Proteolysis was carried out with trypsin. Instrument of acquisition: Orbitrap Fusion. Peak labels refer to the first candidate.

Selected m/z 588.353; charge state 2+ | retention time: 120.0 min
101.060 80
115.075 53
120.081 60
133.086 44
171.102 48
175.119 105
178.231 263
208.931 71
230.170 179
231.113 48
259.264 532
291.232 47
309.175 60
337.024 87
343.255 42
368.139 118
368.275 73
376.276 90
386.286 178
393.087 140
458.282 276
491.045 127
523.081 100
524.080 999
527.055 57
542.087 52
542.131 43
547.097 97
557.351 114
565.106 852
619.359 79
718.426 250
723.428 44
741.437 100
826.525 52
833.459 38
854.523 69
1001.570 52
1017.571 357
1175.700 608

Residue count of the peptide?
8 residues.

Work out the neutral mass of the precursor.
1174.691 Da, obtained as 2 × (m/z − 1.00728).

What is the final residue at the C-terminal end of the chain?
Arginine, written R.

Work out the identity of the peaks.
175.12 [y1], 619.36 [y5], 718.43 [y6], 833.46 [y7], 343.26 [b1], 458.28 [b2], 557.35 [b3], 741.44 [b5], 854.52 [b6], 723.43 [b5-H2O], 826.53 [a6], 1175.70 [p], 120.08 [imm. F], 230.17 [tag ion]

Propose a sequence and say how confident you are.
(+229.16)-LDVPSLFR, confident

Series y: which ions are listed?
y1, y5, y6 and y7.

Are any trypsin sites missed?
Missed sites: 0.